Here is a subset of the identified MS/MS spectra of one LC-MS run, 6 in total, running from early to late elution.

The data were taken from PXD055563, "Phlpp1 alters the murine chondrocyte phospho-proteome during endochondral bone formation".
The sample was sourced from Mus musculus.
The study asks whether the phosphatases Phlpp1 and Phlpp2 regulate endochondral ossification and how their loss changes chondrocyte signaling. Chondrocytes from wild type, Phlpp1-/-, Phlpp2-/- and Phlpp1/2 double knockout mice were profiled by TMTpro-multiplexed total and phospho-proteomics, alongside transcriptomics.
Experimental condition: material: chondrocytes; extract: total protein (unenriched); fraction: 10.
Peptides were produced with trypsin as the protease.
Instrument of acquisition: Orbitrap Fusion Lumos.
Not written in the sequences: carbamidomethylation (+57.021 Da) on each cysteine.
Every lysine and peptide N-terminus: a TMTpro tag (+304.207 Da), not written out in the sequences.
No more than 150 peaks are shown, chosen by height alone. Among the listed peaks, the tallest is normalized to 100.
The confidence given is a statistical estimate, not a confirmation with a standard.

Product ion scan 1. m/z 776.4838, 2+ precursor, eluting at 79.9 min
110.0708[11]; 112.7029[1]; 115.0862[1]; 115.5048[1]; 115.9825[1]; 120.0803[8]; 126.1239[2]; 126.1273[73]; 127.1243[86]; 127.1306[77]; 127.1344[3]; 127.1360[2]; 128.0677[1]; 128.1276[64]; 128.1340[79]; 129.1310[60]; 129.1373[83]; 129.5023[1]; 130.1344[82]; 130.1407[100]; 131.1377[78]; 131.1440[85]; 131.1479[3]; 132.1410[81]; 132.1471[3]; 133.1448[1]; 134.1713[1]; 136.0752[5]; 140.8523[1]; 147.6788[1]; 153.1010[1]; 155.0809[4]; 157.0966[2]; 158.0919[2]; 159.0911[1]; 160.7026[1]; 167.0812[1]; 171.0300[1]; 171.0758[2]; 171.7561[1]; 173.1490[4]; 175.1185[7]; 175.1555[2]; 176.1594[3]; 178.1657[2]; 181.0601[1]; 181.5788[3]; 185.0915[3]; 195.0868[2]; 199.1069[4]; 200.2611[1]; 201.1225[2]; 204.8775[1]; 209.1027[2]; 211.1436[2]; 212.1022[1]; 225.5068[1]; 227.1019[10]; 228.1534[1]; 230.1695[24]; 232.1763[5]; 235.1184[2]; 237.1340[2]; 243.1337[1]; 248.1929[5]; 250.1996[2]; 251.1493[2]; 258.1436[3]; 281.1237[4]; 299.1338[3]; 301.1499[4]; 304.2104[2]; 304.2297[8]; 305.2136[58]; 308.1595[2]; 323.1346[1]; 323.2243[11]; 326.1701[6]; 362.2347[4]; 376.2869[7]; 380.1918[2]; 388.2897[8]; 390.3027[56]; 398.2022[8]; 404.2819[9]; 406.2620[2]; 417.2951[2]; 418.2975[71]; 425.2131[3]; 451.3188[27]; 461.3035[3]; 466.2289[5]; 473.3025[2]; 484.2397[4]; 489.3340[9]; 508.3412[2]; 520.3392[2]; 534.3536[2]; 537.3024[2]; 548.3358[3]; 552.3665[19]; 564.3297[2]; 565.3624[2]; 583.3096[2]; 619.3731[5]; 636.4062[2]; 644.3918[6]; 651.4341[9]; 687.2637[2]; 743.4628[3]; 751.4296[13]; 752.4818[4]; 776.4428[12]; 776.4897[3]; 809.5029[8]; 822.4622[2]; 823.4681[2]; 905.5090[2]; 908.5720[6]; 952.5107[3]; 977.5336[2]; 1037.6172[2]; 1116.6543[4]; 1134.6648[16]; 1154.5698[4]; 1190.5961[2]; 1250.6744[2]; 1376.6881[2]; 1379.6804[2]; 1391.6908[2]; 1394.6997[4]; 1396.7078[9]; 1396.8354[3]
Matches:
1. IPEVGTVTK (very strong)
Peak assignments: 126.1239 = reporter, 126.1273 = reporter, 127.1243 = reporter, 127.1306 = reporter, 127.1344 = reporter, 127.1360 = reporter, 128.1276 = reporter, 128.1340 = reporter, 129.1310 = reporter, 129.1373 = reporter, 130.1344 = reporter, 130.1407 = reporter, 131.1377 = reporter, 131.1440 = reporter, 131.1479 = reporter, 132.1410 = reporter, 132.1471 = reporter, 133.1448 = reporter, 258.1436 = internal-VGT, 305.2136 = intact tag, 308.1595 = internal-PEV-18, 326.1701 = internal-PEV, 390.3027 = a1, 418.2975 = b1, 451.3188 = y1, 484.2397 = internal-PEVGT, 534.3536 = y2-18, 552.3665 = y2, 583.3096 = internal-PEVGTV, 644.3918 = b3, 651.4341 = y3, 743.4628 = b4, 752.4818 = y4, 809.5029 = y5, 908.5720 = y6, 1037.6172 = y7, 1116.6543 = y8-18, 1134.6648 = y8

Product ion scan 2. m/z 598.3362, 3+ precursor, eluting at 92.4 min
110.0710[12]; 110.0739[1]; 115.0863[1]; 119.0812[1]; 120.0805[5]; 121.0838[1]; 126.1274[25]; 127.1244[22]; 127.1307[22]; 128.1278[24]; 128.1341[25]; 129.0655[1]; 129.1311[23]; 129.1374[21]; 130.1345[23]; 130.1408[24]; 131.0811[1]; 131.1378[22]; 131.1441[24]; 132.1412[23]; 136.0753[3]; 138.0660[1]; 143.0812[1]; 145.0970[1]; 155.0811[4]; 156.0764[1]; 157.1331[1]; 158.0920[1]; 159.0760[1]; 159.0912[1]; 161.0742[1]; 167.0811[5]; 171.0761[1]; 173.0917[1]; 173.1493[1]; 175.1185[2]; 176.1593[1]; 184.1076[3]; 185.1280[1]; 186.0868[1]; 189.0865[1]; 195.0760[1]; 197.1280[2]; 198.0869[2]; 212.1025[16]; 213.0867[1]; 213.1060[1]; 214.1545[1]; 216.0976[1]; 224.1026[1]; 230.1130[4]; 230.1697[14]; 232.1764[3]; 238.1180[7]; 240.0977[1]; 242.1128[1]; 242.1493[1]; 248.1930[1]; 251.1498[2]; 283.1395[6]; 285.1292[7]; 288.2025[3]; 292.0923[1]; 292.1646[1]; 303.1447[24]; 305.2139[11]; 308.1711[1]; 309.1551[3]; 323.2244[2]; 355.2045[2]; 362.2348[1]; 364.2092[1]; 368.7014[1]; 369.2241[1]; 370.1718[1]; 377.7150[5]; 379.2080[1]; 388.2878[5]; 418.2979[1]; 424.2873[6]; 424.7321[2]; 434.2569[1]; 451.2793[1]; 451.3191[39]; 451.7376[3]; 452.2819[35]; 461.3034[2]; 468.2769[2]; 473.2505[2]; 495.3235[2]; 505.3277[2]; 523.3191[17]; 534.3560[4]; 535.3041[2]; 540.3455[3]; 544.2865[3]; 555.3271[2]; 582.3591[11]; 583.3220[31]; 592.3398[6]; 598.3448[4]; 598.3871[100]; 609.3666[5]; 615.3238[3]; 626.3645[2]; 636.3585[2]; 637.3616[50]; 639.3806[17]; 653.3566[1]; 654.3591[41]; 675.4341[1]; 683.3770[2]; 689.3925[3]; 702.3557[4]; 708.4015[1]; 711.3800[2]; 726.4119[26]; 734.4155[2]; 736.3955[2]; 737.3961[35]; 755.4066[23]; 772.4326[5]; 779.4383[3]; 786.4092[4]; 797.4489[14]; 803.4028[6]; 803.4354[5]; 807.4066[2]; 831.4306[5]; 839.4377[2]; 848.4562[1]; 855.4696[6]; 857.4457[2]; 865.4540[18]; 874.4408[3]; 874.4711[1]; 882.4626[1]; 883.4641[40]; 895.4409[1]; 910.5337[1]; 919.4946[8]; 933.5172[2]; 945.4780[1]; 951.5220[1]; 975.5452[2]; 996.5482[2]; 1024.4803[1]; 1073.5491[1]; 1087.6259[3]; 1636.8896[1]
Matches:
1. FMATQIASGMK (very strong)
Peak assignments: 120.0805 = imm F, 121.0838 = imm F iso1, 126.1274 = reporter, 127.1244 = reporter, 127.1307 = reporter, 128.1278 = reporter, 128.1341 = reporter, 129.1311 = reporter, 129.1374 = reporter, 130.1345 = reporter, 130.1408 = reporter, 131.0811 = internal-AS-28, 131.1378 = reporter, 131.1441 = reporter, 132.1412 = reporter, 145.0970 = internal-AT-28, 155.0811 = internal-AT-18, 157.1331 = internal-IA-28, 159.0760 = internal-AS, 173.0917 = internal-AT, 185.1280 = internal-IA, 198.0869 = internal-ASG-18, 212.1025 = internal-TQ-18, 213.1060 = internal-TQ-18 iso1, 214.1545 = internal-QI-28, 216.0976 = internal-ASG, 230.1130 = internal-TQ, 242.1493 = internal-QI, 305.2139 = intact tag, 424.2873 = a1, 451.3191 = y1, 452.2819 = b1, 555.3271 = a2, 582.3591 = y2, 583.3220 = b2, 626.3645 = a3, 639.3806 = y3, 654.3591 = b3, 708.4015 = y4-18, 726.4119 = y4, 737.3961 = b4-18, 755.4066 = b4, 779.4383 = y5-18, 797.4489 = y5, 855.4696 = a5, 865.4540 = b5-18, 883.4641 = b5, 910.5337 = y6, 996.5482 = b6

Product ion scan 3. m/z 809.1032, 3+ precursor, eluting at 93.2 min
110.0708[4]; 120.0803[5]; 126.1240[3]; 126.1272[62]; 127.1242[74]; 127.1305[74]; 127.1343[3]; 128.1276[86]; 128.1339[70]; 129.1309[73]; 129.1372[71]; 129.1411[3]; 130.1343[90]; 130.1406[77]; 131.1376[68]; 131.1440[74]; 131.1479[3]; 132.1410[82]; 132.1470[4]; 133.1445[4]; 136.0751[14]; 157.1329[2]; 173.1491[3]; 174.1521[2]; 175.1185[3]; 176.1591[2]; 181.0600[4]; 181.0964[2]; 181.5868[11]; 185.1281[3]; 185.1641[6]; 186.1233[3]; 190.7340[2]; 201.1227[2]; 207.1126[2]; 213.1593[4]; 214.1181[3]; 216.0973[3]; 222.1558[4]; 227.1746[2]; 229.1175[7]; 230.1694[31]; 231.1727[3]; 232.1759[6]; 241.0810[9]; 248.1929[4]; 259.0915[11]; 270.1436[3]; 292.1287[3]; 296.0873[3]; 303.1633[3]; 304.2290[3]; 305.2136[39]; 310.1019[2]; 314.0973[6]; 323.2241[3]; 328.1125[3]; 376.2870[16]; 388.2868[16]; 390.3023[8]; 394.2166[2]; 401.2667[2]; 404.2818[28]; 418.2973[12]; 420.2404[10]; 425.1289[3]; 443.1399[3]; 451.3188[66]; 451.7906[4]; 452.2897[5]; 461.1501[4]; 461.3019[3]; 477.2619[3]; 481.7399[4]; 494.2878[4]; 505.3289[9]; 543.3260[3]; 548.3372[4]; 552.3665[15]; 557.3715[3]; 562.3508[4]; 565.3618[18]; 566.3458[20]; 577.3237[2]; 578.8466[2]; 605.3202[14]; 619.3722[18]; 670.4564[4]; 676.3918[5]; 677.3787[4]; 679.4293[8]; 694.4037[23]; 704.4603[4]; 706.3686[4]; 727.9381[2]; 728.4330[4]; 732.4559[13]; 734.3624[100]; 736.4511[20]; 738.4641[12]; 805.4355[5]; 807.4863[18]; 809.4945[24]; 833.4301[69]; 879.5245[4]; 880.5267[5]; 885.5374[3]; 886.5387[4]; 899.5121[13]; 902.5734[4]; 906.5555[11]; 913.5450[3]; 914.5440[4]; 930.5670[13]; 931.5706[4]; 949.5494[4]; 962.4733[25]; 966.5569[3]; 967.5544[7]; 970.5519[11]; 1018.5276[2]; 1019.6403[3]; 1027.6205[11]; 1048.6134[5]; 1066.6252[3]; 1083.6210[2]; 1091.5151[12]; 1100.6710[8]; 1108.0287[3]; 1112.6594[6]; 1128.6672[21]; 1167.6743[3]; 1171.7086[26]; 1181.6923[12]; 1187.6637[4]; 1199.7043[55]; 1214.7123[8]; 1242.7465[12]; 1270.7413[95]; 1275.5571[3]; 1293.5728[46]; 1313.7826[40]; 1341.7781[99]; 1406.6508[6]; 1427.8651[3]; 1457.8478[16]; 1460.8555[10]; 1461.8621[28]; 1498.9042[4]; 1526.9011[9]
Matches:
1. DGQEVEESDIIVLENK (very strong)
Peak assignments: 126.1240 = reporter, 126.1272 = reporter, 127.1242 = reporter, 127.1305 = reporter, 127.1343 = reporter, 128.1276 = reporter, 128.1339 = reporter, 129.1309 = reporter, 129.1372 = reporter, 129.1411 = reporter, 130.1343 = reporter, 130.1406 = reporter, 131.1376 = reporter, 131.1440 = reporter, 131.1479 = reporter, 132.1410 = reporter, 132.1470 = reporter, 133.1445 = reporter, 305.2136 = intact tag, 420.2404 = b1, 451.3188 = y1, 461.1501 = internal-EESD, 477.2619 = b2, 548.3372 = y2-17, 565.3618 = y2, 577.3237 = a3, 605.3202 = b3, 676.3918 = y3-18, 677.3787 = y3-17, 694.4037 = y3, 706.3686 = a4, 734.3624 = b4, 805.4355 = a5, 807.4863 = y4, 833.4301 = b5, 906.5555 = y5, 962.4733 = b6, 1019.6403 = y6, 1091.5151 = b7, 1275.5571 = b9-18, 1293.5728 = b9, 1406.6508 = b10

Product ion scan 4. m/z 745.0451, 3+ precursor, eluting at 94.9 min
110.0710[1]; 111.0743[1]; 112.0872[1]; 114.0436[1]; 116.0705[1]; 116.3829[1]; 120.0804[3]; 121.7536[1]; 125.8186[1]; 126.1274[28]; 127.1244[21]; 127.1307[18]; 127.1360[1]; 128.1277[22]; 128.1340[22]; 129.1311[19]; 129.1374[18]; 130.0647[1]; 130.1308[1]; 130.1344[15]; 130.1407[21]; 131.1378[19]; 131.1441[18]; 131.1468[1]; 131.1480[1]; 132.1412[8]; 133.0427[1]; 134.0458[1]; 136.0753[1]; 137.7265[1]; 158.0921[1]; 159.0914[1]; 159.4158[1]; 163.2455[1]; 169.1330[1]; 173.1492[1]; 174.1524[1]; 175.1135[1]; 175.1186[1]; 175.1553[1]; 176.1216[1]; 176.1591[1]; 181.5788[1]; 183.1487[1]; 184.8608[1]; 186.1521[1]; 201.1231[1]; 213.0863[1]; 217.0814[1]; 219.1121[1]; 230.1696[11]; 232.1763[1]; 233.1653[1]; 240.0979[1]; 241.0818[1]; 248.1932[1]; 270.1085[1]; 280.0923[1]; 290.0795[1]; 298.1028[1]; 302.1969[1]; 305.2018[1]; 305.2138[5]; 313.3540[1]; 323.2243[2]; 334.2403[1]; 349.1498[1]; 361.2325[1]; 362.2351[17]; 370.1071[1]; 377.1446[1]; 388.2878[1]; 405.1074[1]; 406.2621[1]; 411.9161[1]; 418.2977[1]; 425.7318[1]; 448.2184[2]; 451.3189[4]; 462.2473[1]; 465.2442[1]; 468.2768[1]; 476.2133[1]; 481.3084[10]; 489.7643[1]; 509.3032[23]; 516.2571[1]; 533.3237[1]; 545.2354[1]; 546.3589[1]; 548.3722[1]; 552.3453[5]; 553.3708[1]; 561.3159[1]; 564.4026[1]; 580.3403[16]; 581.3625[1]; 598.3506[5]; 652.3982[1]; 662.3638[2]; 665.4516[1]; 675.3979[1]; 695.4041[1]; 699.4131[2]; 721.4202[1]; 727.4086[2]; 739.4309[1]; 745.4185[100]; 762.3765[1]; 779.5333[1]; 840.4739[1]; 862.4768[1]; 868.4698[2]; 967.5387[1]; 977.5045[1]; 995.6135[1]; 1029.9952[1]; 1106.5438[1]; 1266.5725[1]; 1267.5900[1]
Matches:
1. YIASEVCEDSITVGMVR (strong)
Peak assignments: 112.0872 = imm R-17, 126.1274 = reporter, 127.1244 = reporter, 127.1307 = reporter, 127.1360 = reporter, 128.1277 = reporter, 128.1340 = reporter, 129.1311 = reporter, 129.1374 = reporter, 130.1308 = reporter, 130.1344 = reporter, 130.1407 = reporter, 131.1378 = reporter, 131.1441 = reporter, 131.1468 = reporter, 131.1480 = reporter, 132.1412 = reporter, 133.0427 = imm C(cam), 134.0458 = imm C(cam) iso1, 136.0753 = imm Y, 158.0921 = y1-17, 175.1186 = y1, 176.1216 = y1 iso1, 305.2138 = intact tag, 462.2473 = y4, 468.2768 = b1, 553.3708 = a2, 561.3159 = y5, 581.3625 = b2, 652.3982 = b3, 662.3638 = y6, 721.4202 = b4-18, 739.4309 = b4, 840.4739 = a5, 862.4768 = y8, 868.4698 = b5, 967.5387 = b6, 977.5045 = y9, 1106.5438 = y10, 1266.5725 = y11

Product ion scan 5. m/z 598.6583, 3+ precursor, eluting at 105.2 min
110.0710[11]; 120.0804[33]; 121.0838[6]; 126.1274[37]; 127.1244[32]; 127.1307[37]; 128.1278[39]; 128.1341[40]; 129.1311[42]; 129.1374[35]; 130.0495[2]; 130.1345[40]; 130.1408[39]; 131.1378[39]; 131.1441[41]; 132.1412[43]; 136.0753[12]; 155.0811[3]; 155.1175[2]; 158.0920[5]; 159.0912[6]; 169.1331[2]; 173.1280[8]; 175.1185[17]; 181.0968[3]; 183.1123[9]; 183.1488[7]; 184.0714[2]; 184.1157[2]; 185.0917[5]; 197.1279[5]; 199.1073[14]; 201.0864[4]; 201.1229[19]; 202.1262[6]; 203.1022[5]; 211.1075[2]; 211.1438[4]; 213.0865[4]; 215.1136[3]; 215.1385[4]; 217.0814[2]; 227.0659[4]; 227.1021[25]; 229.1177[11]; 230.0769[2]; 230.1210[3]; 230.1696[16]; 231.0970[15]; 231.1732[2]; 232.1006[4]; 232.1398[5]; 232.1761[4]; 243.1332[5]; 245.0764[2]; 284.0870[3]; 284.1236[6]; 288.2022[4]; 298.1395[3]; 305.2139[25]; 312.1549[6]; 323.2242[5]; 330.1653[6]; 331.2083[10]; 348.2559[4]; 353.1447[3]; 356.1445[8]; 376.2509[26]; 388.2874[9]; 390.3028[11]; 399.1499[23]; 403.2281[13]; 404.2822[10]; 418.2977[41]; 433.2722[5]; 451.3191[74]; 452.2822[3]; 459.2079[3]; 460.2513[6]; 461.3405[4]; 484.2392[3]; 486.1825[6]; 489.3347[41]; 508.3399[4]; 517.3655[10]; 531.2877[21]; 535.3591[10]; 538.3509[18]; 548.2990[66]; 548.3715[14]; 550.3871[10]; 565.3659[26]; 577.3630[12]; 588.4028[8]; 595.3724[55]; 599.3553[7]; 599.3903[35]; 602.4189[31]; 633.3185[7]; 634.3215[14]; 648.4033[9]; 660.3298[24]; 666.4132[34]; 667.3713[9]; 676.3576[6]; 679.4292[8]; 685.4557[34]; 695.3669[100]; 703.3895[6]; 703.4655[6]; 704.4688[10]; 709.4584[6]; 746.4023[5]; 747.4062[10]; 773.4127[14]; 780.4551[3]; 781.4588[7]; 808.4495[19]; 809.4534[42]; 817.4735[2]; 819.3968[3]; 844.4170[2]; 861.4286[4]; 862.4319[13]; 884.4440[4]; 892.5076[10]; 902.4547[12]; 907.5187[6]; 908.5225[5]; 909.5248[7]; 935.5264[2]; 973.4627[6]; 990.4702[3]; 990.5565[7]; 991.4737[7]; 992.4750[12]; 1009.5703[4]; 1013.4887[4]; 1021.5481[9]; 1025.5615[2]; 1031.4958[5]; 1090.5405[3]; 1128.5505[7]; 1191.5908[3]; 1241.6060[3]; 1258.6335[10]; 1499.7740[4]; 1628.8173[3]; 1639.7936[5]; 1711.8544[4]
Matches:
1. IFTPEELEAEVGR (very strong)
Peak assignments: 120.0804 = imm F, 121.0838 = imm F iso1, 126.1274 = reporter, 127.1244 = reporter, 127.1307 = reporter, 128.1278 = reporter, 128.1341 = reporter, 129.1311 = reporter, 129.1374 = reporter, 130.1345 = reporter, 130.1408 = reporter, 131.1378 = reporter, 131.1441 = reporter, 132.1412 = reporter, 158.0920 = y1-17, 175.1185 = y1, 215.1136 = y2-17, 232.1398 = y2, 305.2139 = intact tag, 331.2083 = y3, 356.1445 = internal-PEE, 390.3028 = a1, 418.2977 = b1, 460.2513 = y4, 531.2877 = y5, 565.3659 = b2, 648.4033 = b3-18, 660.3298 = y6, 666.4132 = b3, 773.4127 = y7, 884.4440 = y8-18, 892.5076 = b5, 902.4547 = y8, 1013.4887 = y9-18, 1021.5481 = b6, 1031.4958 = y9, 1128.5505 = y10

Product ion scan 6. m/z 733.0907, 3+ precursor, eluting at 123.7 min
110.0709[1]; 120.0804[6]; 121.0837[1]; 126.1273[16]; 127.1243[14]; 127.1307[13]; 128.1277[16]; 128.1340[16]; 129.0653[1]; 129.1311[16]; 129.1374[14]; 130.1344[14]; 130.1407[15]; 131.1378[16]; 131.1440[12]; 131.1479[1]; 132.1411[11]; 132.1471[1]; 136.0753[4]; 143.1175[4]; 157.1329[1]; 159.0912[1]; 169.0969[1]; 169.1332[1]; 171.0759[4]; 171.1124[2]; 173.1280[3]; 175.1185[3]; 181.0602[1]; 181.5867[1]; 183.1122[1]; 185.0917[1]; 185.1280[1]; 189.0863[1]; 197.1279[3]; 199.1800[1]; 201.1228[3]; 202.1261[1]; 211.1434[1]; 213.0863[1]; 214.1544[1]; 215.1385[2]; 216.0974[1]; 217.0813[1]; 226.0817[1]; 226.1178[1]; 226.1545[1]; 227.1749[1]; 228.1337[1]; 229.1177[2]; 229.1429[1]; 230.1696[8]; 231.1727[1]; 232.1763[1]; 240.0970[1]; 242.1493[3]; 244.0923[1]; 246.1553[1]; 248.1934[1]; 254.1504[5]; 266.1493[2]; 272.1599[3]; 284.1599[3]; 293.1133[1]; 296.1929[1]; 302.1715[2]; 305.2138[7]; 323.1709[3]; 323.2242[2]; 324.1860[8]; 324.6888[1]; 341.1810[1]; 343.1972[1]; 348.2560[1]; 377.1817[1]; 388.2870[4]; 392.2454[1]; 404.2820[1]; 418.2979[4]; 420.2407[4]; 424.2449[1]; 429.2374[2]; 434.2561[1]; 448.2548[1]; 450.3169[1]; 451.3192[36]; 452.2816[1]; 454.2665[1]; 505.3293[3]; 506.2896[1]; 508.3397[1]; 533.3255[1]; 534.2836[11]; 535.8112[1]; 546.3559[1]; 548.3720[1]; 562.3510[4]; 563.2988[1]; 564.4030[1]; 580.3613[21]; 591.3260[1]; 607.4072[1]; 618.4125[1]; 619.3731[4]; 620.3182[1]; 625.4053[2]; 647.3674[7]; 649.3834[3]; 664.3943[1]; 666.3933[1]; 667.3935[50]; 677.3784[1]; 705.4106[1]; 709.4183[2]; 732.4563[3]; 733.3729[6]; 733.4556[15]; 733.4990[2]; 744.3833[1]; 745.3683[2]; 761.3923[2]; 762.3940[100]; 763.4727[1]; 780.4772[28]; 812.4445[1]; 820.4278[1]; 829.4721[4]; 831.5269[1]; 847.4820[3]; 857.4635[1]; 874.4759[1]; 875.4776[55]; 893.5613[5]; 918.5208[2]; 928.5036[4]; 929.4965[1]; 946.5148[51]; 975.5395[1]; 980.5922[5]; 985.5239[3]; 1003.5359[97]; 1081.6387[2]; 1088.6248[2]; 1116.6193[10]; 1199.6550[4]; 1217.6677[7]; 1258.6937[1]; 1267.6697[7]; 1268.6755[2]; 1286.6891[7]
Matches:
1. DNLDLAGLTSLLSEK (very strong)
Peak assignments: 126.1273 = reporter, 127.1243 = reporter, 127.1307 = reporter, 128.1277 = reporter, 128.1340 = reporter, 129.0653 = internal-AG, 129.1311 = reporter, 129.1374 = reporter, 130.1344 = reporter, 130.1407 = reporter, 131.1378 = reporter, 131.1440 = reporter, 131.1479 = reporter, 132.1411 = reporter, 132.1471 = reporter, 143.1175 = internal-GL-28, 157.1329 = internal-LA-28, 171.0759 = internal-TS-18, 171.1124 = internal-GL, 173.1280 = internal-SL-28, 183.1122 = internal-SL-18, 185.1280 = internal-LA, 189.0863 = internal-TS, 197.1279 = internal-LT-18, 199.1800 = internal-LL-28, 201.1228 = internal-SL, 202.1261 = internal-SL iso1, 215.1385 = internal-LT, 217.0813 = internal-SE, 227.1749 = internal-LL, 228.1337 = internal-NL, 229.1177 = internal-LD, 242.1493 = internal-LAG, 254.1504 = internal-GLT-18, 272.1599 = internal-GLT, 284.1599 = internal-LTS-18, 302.1715 = internal-LTS, 305.2138 = intact tag, 343.1972 = internal-AGLT, 392.2454 = a1, 420.2407 = b1, 451.3192 = y1, 506.2896 = a2, 534.2836 = b2, 562.3510 = y2-18, 580.3613 = y2, 619.3731 = a3, 647.3674 = b3, 649.3834 = y3-18, 667.3935 = y3, 744.3833 = b4-18, 745.3683 = b4-17, 762.3940 = b4, 780.4772 = y4, 847.4820 = a5, 857.4635 = b5-18, 875.4776 = b5, 893.5613 = y5, 918.5208 = a6, 928.5036 = b6-18, 946.5148 = b6, 975.5395 = a7, 980.5922 = y6, 985.5239 = b7-18, 1003.5359 = b7, 1081.6387 = y7, 1088.6248 = a8, 1116.6193 = b8, 1199.6550 = b9-18, 1217.6677 = b9, 1286.6891 = b10-18